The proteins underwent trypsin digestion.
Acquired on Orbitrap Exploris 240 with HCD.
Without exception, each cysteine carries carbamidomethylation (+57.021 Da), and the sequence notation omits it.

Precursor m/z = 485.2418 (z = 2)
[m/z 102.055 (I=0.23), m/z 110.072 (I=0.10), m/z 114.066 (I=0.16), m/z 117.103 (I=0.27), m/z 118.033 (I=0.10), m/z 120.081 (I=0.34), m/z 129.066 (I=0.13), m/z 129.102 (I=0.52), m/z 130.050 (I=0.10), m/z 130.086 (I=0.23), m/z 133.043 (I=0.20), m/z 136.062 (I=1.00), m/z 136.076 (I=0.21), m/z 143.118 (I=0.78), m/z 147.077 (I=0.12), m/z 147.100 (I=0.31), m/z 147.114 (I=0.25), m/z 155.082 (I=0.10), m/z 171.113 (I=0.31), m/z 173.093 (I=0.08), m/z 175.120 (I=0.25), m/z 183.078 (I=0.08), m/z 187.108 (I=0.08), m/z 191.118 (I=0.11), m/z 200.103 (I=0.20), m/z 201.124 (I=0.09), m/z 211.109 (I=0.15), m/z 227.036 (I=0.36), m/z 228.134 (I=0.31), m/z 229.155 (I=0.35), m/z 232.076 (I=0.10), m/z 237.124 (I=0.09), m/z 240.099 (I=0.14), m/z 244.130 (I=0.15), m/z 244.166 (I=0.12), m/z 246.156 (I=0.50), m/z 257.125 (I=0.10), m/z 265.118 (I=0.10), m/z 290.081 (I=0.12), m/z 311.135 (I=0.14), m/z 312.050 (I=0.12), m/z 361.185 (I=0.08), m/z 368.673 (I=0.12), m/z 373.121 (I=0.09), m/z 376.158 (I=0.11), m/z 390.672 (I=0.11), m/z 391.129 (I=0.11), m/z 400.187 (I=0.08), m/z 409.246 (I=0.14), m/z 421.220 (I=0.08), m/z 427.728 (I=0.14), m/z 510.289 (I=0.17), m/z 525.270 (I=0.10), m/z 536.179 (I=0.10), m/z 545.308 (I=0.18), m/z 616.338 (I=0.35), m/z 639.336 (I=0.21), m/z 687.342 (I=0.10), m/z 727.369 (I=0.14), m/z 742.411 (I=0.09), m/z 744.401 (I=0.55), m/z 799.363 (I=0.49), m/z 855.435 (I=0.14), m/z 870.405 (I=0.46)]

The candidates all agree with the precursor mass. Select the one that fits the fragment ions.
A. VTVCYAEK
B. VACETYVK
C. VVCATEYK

Option: B; peptide: VACETYVK. Ion matches (b and y): 3 for A, 8 for B and 2 for C.

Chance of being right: 0.99
Fragment matches: {"a2+": 143.118, "y1-H2O+": 129.102, "y6+": 799.363, "y7+": 870.405, "y2-NH3+": 229.155, "b2+": 171.113, "y1+": 147.114, "Imm-E": 102.055, "y1-NH3+": 130.086, "Imm-Y": 136.076, "y5+": 639.336, "Imm-C(cam)": 133.043, "y4+": 510.289, "y3+": 409.246, "int(CET)": 391.129, "int(CET-H2O)": 373.121, "y6++": 400.187}